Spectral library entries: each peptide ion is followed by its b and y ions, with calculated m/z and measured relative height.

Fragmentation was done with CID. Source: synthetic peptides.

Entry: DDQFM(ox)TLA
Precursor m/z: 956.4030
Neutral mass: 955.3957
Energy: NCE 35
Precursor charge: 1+
peak_mz & Int. & annotation \\
451.222 & 10 & y4 \\
598.291 & 10 & y5 \\
653.224 & 70 & b5 \\
726.349 & 20 & y6 \\
754.271 & 110 & b6 \\
867.355 & 1000 & b7 \\
//

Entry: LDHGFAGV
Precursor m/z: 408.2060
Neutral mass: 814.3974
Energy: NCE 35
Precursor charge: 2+
peak_mz & Int. & annotation \\
118.086 & 80 & y1 \\
175.108 & 500 & y2 \\
212.103 & 20 & b4^2 \\
229.118 & 50 & b2 \\
246.145 & 140 & y3 \\
321.156 & 20 & b6^2 \\
349.666 & 550 & b7^2 \\
351.664 & 40 & y7^2 \\
366.177 & 40 & b3 \\
393.213 & 70 & y4 \\
423.199 & 30 & b4 \\
450.235 & 20 & y5 \\
570.267 & 340 & b5 \\
587.294 & 50 & y6 \\
641.304 & 1000 & b6 \\
698.326 & 940 & b7 \\
702.321 & 60 & y7 \\
//

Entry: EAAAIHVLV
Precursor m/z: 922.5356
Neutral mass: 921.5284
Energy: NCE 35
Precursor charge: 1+
peak_mz & Int. & annotation \\
456.245 & 10 & b5 \\
467.298 & 120 & y4 \\
580.382 & 30 & y5 \\
593.304 & 220 & b6 \\
651.419 & 20 & y6 \\
692.373 & 1000 & b7 \\
722.456 & 20 & y7 \\
793.493 & 10 & y8 \\
805.457 & 670 & b8 \\
//

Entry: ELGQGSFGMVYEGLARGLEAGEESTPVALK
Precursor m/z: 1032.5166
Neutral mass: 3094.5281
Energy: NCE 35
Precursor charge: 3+
peak_mz & Int. & annotation \\
331.234 & 20 & y3 \\
428.214 & 20 & b4 \\
485.235 & 10 & b5 \\
527.355 & 130 & y5 \\
551.293 & 20 & y11^2 \\
628.403 & 50 & y6 \\
700.867 & 40 & y14^2 \\
715.435 & 100 & y7 \\
719.336 & 40 & b7 \\
776.357 & 10 & b8 \\
778.918 & 150 & y15^2 \\
814.436 & 170 & y16^2 \\
844.477 & 120 & y8 \\
848.412 & 50 & b16^2 \\
870.978 & 90 & y17^2 \\
876.922 & 40 & b17^2 \\
899.489 & 360 & y18^2 \\
907.398 & 40 & b9 \\
933.464 & 110 & b18^2 \\
964.010 & 230 & y19^2 \\
973.520 & 90 & y9 \\
997.986 & 50 & b19^2 \\
1006.466 & 70 & b10 \\
1045.542 & 430 & y20^2 \\
1062.015 & 10 & b21^2 \\
1095.076 & 500 & y21^2 \\
1101.579 & 200 & y11 \\
1126.536 & 50 & b22^2 \\
1160.596 & 210 & y22^2 \\
1169.530 & 30 & b11 \\
1189.107 & 1000 & y23^2 \\
1191.057 & 170 & b23^2 \\
1230.621 & 180 & y12 \\
1234.574 & 50 & b24^2 \\
1262.641 & 590 & y24^2 \\
1285.097 & 80 & b25^2 \\
1298.572 & 50 & b12 \\
1306.157 & 360 & y25^2 \\
1333.624 & 30 & b26^2 \\
1334.668 & 940 & y26^2 \\
1343.705 & 20 & y13 \\
1383.158 & 20 & b27^2 \\
1398.697 & 50 & y27^2 \\
1400.727 & 80 & y14 \\
1418.677 & 50 & b28^2 \\
1427.208 & 220 & y28^2 \\
1468.678 & 20 & b14 \\
1475.219 & 30 & b29^2 \\
1483.750 & 20 & y29^2 \\
1539.715 & 20 & b15 \\
//

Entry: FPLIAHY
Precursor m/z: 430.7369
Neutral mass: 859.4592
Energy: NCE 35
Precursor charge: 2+
peak_mz & Int. & annotation \\
182.081 & 60 & y1 \\
245.128 & 160 & b2 \\
308.676 & 40 & y5^2 \\
319.140 & 30 & y2 \\
340.200 & 140 & b6^2 \\
357.203 & 1000 & y6^2 \\
358.213 & 40 & b3 \\
390.177 & 110 & y3 \\
471.297 & 30 & b4 \\
503.261 & 160 & y4 \\
542.334 & 20 & b5 \\
616.345 & 490 & y5 \\
679.393 & 100 & b6 \\
713.398 & 160 & y6 \\
//

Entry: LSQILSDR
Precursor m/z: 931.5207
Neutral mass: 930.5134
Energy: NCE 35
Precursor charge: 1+
peak_mz & Int. & annotation \\
290.146 & 70 & y2 \\
329.182 & 800 & b3 \\
377.178 & 160 & y3 \\
442.266 & 1000 & b4 \\
490.262 & 460 & y4 \\
555.350 & 740 & b5 \\
603.346 & 440 & y5 \\
642.382 & 220 & b6 \\
731.405 & 470 & y6 \\
757.409 & 270 & b7 \\
818.437 & 230 & y7 \\
//

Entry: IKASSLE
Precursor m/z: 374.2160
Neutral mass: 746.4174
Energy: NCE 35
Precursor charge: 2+
peak_mz & Int. & annotation \\
148.060 & 570 & y1 \\
200.631 & 30 & b4^2 \\
242.186 & 370 & b2 \\
261.145 & 100 & y2 \\
300.689 & 60 & b6^2 \\
313.223 & 40 & b3 \\
317.674 & 10 & y6^2 \\
348.177 & 110 & y3 \\
400.255 & 100 & b4 \\
435.209 & 30 & y4 \\
487.287 & 170 & b5 \\
506.246 & 550 & y5 \\
600.372 & 1000 & b6 \\
634.341 & 290 & y6 \\
//

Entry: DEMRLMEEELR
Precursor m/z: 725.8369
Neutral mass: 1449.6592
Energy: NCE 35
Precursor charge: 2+
peak_mz & Int. & annotation \\
245.077 & 20 & b2 \\
288.203 & 260 & y2 \\
417.246 & 60 & y3 \\
517.718 & 20 & b8^2 \\
532.218 & 50 & b4 \\
538.282 & 20 & y8^2 \\
546.288 & 140 & y4 \\
582.239 & 30 & b9^2 \\
603.802 & 1000 & y9^2 \\
638.781 & 30 & b10^2 \\
645.302 & 60 & b5 \\
668.323 & 900 & y10^2 \\
675.331 & 90 & y5 \\
776.343 & 40 & b6 \\
806.371 & 80 & y6 \\
905.386 & 130 & b7 \\
919.455 & 180 & y7 \\
1034.428 & 90 & b8 \\
1163.471 & 270 & b9 \\
1206.597 & 20 & y9 \\
1276.555 & 60 & b10 \\
//

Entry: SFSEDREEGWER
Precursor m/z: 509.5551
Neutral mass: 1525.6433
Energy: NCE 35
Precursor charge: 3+
peak_mz & Int. & annotation \\
235.108 & 120 & b2 \\
426.180 & 60 & b7^2 \\
481.228 & 20 & y7^2 \\
490.241 & 20 & y3 \\
538.741 & 60 & y8^2 \\
547.262 & 30 & y4 \\
603.263 & 70 & y9^2 \\
646.779 & 1000 & y10^2 \\
720.313 & 10 & y11^2 \\
//

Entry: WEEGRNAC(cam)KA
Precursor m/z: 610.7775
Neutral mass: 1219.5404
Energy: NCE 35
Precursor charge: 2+
peak_mz & Int. & annotation \\
218.150 & 208 & y2 \\
316.129 & 208 & b2 \\
360.185 & 125 & y6^2 \\
378.181 & 83 & y3 \\
422.191 & 167 & b7^2 \\
445.172 & 83 & b3 \\
449.218 & 125 & y4 \\
453.217 & 542 & y8^2 \\
502.193 & 333 & b4 \\
517.738 & 208 & y9^2 \\
563.261 & 292 & y5 \\
566.254 & 1000 & b9^2 \\
719.362 & 83 & y6 \\
772.337 & 83 & b6 \\
776.383 & 208 & y7 \\
843.374 & 250 & b7 \\
905.426 & 542 & y8 \\
1003.405 & 958 & b8 \\
1034.468 & 83 & y9 \\
//

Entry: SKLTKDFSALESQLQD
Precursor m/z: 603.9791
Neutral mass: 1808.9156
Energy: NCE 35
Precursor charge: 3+
peak_mz & Int. & annotation \\
262.103 & 80 & y2 \\
375.187 & 40 & y3 \\
410.732 & 10 & b7^2 \\
430.266 & 20 & b4 \\
454.248 & 20 & b8^2 \\
489.766 & 30 & b9^2 \\
503.246 & 30 & y4 \\
546.308 & 170 & b10^2 \\
558.361 & 20 & b5 \\
590.278 & 100 & y5 \\
610.830 & 110 & b11^2 \\
654.346 & 50 & b12^2 \\
673.388 & 10 & b6 \\
690.836 & 20 & y12^2 \\
718.375 & 720 & b13^2 \\
719.321 & 690 & y6 \\
741.360 & 20 & y13^2 \\
774.917 & 1000 & b14^2 \\
797.902 & 40 & y14^2 \\
820.456 & 20 & b7 \\
832.405 & 20 & y7 \\
838.946 & 1000 & b15^2 \\
//